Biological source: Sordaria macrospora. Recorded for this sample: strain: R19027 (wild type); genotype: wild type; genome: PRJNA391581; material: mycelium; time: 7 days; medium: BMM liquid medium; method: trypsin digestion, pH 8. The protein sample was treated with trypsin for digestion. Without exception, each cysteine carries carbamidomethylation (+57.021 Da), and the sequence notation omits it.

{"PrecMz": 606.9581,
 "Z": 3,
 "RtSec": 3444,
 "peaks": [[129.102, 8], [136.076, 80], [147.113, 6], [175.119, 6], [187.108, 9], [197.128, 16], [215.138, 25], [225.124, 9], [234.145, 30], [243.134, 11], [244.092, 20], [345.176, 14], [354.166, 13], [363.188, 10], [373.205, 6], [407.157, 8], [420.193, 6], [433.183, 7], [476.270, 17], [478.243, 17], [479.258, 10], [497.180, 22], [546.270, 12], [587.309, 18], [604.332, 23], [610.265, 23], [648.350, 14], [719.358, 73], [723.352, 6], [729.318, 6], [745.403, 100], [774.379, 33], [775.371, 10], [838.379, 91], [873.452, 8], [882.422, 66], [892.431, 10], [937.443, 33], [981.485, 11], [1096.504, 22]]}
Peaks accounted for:
- b7, 838.38
- immonium Y, 136.08
- y6, 719.36
- y7, 882.42
- b7-CH4SO, 774.38
- b8, 937.44
- y2, 234.15
- int(LE-CO), 215.14
- b5, 610.27
- y5, 604.33
- y9, 1096.50
- b4, 497.18
- int(DQ), 244.09
- y5-NH3, 587.31
- y4, 476.27
- y3-H2O, 345.18
- b5-CH4SO, 546.27
- y8, 981.49
- int(LE), 243.13
- int(DHLL), 479.26
- y3, 363.19
- int(LE-H2O), 225.12
- int(YDQ), 407.16
- y1-H2O, 129.10
- b8-CH4SO, 873.45
- b4-CH4SO, 433.18
- y1, 147.11
- b6, 723.35
Candidate: M(+15.99)PDHLLDVYDQLESK
Reliability: 99%
Chemical formula: C79H123N19O28S | Mass error: +1.0 ppm | Intensity explained: 77% | Bonds covered: 11 of 14 | Protein: Importin N-terminal domain-containing protein (SMACR_03497, A0A8S8ZF36) | Species: Sordaria macrospora | Neutral mass: 1817.852 Da | Order not fixed by the main ion series: M1-H4